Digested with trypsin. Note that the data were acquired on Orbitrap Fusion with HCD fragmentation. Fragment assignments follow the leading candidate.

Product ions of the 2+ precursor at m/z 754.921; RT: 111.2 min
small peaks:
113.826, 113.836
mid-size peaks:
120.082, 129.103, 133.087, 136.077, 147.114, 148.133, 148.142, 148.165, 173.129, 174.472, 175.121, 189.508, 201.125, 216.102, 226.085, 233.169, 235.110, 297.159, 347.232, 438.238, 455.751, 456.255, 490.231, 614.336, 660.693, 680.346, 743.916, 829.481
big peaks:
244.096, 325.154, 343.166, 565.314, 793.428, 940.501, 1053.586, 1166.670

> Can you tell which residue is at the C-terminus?
Arginine, symbol R.

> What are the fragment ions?
y1 +R = 175.12 | y4 +NIY = 565.31 | y5 +D = 680.35 | y6 +I = 793.43 | y7 +F = 940.50 | y8 +L = 1053.59 | y9 +L = 1166.67 | b2 +EN = 244.10 | b3 +V = 343.17 | b4 +L = 456.26 | b2-H2O = 226.09 | b3-H2O = 325.15 | b4-H2O = 438.24 | a2 = 216.10 | imm F = 120.08 | imm Y = 136.08

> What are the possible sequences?
ENVLLFIDNIYR
Estimated confidence: very strong